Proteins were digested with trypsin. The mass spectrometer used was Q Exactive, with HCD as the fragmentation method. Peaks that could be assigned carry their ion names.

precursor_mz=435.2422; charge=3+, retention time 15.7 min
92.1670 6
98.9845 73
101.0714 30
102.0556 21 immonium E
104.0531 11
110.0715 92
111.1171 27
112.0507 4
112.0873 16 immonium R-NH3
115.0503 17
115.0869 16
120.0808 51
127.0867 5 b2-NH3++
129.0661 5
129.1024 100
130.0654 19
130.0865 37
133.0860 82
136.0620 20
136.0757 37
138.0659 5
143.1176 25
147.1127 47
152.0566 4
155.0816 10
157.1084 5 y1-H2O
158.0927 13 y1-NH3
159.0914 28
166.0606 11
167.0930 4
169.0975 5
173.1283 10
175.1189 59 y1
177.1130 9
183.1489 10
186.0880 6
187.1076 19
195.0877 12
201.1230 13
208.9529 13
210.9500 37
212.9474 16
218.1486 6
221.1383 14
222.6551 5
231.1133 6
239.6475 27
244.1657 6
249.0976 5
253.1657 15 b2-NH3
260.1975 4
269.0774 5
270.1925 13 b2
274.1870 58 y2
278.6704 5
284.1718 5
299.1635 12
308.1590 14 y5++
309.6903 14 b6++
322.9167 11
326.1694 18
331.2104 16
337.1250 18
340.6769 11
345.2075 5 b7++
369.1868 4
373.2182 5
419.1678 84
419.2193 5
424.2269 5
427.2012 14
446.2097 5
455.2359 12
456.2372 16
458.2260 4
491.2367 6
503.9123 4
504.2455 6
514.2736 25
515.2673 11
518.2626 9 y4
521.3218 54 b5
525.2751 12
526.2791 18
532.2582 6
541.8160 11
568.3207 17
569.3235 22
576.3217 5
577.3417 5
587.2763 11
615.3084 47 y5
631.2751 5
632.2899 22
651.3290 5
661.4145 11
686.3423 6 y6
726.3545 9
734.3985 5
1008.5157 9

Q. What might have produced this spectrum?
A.
1. IRPPGPAPEDVR (high, 99%)

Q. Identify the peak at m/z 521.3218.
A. m/z 521.3218 is due to b5, that is, the first 5 residues (IRPPG), charge 1+.

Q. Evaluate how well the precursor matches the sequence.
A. From the calculated m/z, 435.2421, an error of +0.3 ppm follows.

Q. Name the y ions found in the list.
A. y1, y2, y4, y5 and y6.